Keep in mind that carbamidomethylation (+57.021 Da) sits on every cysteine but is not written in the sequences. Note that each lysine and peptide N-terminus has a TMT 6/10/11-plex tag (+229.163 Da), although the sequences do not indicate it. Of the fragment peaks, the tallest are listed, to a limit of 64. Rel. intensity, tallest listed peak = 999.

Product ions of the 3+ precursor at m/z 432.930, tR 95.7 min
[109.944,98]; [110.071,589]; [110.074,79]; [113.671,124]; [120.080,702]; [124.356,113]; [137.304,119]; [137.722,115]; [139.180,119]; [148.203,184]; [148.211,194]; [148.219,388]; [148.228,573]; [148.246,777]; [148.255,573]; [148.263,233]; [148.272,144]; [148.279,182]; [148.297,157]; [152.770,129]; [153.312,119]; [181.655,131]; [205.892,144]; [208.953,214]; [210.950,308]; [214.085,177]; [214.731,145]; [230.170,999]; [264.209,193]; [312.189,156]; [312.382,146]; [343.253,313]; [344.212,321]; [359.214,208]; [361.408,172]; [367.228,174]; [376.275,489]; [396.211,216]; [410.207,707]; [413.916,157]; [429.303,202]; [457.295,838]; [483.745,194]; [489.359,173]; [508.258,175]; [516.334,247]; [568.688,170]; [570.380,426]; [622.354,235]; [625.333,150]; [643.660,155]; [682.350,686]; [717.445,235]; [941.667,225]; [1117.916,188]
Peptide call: NILFM(ox)GK
How sure: 98%
Mods: oxidation on M5 | Molecular formula: C54[13C]8H103N11[15N]2O14S | Calculated mass: 1295.7677 Da | Matched intensity: 29% | Backbone bonds with an ion: 5 of 6 | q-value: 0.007 | Observed mass: 1295.768 Da
Fragment ions: 120.080 (Imm-F) | 230.170 (cleaved tag) | 344.212 (b1) | 376.275 (y1) | 429.303 (a2) | 457.295 (b2) | 516.334 (y3-CH4SO) | 570.380 (b3) | 717.445 (b4)

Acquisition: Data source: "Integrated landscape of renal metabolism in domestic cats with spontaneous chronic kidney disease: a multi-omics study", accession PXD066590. The analysed material came from Felis catus. The sample: material: kidney medulla. The protein sample was treated with trypsin for digestion. MS used: Orbitrap Fusion Lumos.